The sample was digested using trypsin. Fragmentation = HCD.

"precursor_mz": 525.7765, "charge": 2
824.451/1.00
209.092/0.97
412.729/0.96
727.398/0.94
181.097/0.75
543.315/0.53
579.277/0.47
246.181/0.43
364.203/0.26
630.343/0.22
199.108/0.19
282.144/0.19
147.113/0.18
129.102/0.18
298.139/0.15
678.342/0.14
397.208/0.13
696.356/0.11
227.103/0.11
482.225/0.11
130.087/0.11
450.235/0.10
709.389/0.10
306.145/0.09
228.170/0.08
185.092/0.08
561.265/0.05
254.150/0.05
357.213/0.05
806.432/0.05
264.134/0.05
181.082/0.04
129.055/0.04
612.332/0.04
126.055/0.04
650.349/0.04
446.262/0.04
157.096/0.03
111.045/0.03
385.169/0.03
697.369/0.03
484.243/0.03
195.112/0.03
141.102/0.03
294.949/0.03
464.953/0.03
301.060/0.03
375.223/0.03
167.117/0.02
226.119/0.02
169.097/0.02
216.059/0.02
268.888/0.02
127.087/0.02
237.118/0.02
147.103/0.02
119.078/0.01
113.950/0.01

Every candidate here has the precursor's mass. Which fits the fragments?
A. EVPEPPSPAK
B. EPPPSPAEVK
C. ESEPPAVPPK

(B)

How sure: 99%
Marked peaks: 147.113 [y1], 246.181 [y2], 375.223 [y3], 446.262 [y4], 543.315 [y5], 630.343 [y6], 727.398 [y7], 364.203 [y7²⁺], 824.451 [y8], 412.729 [y8²⁺], 227.103 [b2], 129.102 [y1-H2O], 130.087 [y1-NH3], 228.170 [y2-H2O], 357.213 [y3-H2O], 612.332 [y6-H2O], 709.389 [y7-H2O], 209.092 [b2-H2O], 306.145 [b3-H2O], 199.108 [a2], 141.102 [int. PA-CO], 157.096 [int. PS-CO], 167.117 [int. PP-CO], 169.097 [int. PA], 185.092 [int. PS], 195.112 [int. PP], 264.134 [int. PPS-H2O], 282.144 [int. PPS], 298.139 [int. PAE], 385.169 [int. SPAE], 397.208 [int. PAEV], 450.235 [int. PPSPA], 482.225 [int. PSPAE], 579.277 [int. PPSPAE]